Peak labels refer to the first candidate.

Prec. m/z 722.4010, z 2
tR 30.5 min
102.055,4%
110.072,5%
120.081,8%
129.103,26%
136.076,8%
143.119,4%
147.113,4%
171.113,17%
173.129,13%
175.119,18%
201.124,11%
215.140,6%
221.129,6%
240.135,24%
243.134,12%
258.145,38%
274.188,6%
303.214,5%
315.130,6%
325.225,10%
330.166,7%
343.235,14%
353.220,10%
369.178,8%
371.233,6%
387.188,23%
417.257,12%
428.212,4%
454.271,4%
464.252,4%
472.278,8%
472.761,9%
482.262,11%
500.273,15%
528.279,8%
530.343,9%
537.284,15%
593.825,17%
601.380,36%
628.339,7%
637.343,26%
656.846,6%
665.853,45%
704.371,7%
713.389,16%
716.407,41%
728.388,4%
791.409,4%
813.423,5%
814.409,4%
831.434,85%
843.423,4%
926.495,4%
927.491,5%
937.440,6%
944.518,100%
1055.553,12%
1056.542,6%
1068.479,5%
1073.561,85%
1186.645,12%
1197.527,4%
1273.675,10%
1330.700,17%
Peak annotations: {"175.119": "y1 +R", "303.214": "y2 +K", "417.257": "y3 +N", "530.343": "y4 +L", "601.380": "y5 +A", "716.407": "y6 +D", "831.434": "y7 +D", "944.518": "y8 +L", "472.761": "y8^2+", "1073.561": "y9 +E", "537.284": "y9^2+", "1186.645": "y10 +L", "593.825": "y10^2+", "1273.675": "y11 +S", "637.343": "y11^2+", "1330.700": "y12 +G", "665.853": "y12^2+", "171.113": "b2 +IG", "258.145": "b3 +S", "371.233": "b4 +L", "500.273": "b5 +E", "728.388": "b7 +LD", "813.423": "y7-18", "814.409": "y7-17", "927.491": "y8-17", "464.252": "y8-17^2+", "1055.553": "y9-18", "1056.542": "y9-17", "528.279": "y9-18^2+", "628.339": "y11-18^2+", "656.846": "y12-18^2+", "240.135": "b3-18", "353.220": "b4-18", "482.262": "b5-18", "143.119": "a2", "343.235": "a4", "472.278": "a5", "713.389": "p-18^2+", "173.129": "int SL-28", "201.124": "int SL", "215.140": "int LE-28", "243.134": "int LE", "330.166": "int SLE", "387.188": "int GSLE", "102.055": "immonium E"}
Shortlist:
1. IGSLELDDALNKR [0.99]
Molecular formula: C61H106N18O22
Calculated monoisotopic mass: 1442.7729 Da
Error: +10.1 ppm
From protein: Band 7 protein:Stomatin (MMP1036, Q6LYF5)
Species: Methanococcus maripaludis
Measured neutral mass: 1442.787 Da
Termini: one end was not made by the enzyme
Residues the ladder does not order: none

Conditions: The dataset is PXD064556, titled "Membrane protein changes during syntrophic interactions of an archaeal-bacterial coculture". Species listed for the study: Nitratidesulfovibrio vulgaris str. Hildenborough and Methanococcus maripaludis S2. Recorded for this sample: treatment: monoculture; material: whole cells; medium: CCMA medium, anaerobic, 37 °C; time: stationary phase. Proteolysis was carried out with trypsin. Acquired on Orbitrap Exploris 480 with HCD.